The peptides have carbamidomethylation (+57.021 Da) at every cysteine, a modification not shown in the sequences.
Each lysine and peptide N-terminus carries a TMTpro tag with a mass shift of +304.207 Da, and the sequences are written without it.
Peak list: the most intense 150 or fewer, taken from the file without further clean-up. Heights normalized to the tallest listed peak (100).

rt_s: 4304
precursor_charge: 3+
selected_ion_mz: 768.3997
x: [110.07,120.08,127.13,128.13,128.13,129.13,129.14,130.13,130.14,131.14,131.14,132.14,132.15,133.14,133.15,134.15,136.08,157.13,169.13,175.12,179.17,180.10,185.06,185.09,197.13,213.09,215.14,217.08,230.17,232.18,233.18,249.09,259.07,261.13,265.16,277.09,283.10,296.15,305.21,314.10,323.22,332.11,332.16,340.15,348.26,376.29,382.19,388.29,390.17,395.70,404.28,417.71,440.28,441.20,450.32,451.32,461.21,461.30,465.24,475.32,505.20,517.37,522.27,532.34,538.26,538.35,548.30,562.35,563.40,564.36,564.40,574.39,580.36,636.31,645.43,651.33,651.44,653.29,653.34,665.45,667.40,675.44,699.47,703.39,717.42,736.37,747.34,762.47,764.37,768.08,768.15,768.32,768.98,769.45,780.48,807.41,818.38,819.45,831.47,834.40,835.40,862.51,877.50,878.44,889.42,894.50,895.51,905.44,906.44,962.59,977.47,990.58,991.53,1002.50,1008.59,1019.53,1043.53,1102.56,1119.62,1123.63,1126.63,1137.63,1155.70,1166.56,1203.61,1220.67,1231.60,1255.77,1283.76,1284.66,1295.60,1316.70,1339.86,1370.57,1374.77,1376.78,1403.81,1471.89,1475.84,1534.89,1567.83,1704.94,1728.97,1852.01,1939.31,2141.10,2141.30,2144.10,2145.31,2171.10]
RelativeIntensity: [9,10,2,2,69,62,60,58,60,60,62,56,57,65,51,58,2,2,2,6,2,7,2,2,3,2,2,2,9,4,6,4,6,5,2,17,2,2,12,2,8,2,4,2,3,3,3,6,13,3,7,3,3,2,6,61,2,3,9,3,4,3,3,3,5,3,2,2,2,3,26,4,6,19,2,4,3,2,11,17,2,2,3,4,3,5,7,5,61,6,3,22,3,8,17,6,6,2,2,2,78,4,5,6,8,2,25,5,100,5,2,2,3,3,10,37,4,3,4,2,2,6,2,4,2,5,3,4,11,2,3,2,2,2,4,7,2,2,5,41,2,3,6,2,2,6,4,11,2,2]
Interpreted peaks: 451.32 is y1, 564.40 is y2, 665.45 is y3, 780.48 is y4, 895.51 is y5, 1008.59 is y6, 1137.63 is y7, 1284.66 is y8, 465.24 is b1, 522.27 is b2, 636.31 is b3, 764.37 is b4, 835.40 is b5, 906.44 is b6, 1019.53 is b7, 1166.56 is b8, 1295.60 is b9, 762.47 is y4-H2O, 877.50 is y5-H2O, 990.58 is y6-H2O, 1119.62 is y7-H2O, 1220.67 is y8-CH4SO, 747.34 is b4-NH3, 818.38 is b5-NH3, 889.42 is b6-NH3, 1002.50 is b7-NH3, 1102.56 is b8-CH4SO, 1231.60 is b9-CH4SO, 736.37 is a4, 807.41 is a5, 878.44 is a6, 991.53 is a7, 197.13 is int. TL-H2O, 215.14 is int. TL, 217.08 is int. DT, 249.09 is int. M(ox)E-CO, 259.07 is int. M(ox)E-H2O, 261.13 is int. IM(ox), 277.09 is int. M(ox)E, 314.10 is int. DDT-H2O, 332.11 is int. DDT, 332.16 is int. AIM(ox), 390.17 is int. IM(ox)E, 461.21 is int. AIM(ox)E, 505.20 is int. M(ox)ELD, 305.21 is tag ion, 127.13 is reporter, 128.13 is reporter, 128.13 is reporter, 129.13 is reporter, 129.14 is reporter, 130.13 is reporter, 130.14 is reporter, 131.14 is reporter, 131.14 is reporter, 132.14 is reporter, 132.15 is reporter, 133.14 is reporter, 133.15 is reporter, 134.15 is reporter
Matches: {"CGNQAAIM(ox)ELDDTLK": "very high"}
Formula: C84[13C]14H165N21[15N]4O33S2; Theoretical neutral mass: 2302.1794 Da; Precursor error: -0.9 ppm; Share of listed intensity explained: 77%; Backbone bonds with an ion: 14 of 14; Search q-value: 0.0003; Measured neutral mass: 2302.177 Da

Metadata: Sample source (organism): Rattus norvegicus. Sample details: material: hippocampus; time: aged (70 weeks old at start); tmt mix: ethanol gavage and water gavage rats; fraction: 20. Protease: trypsin. Spectrometer: Q Exactive HF.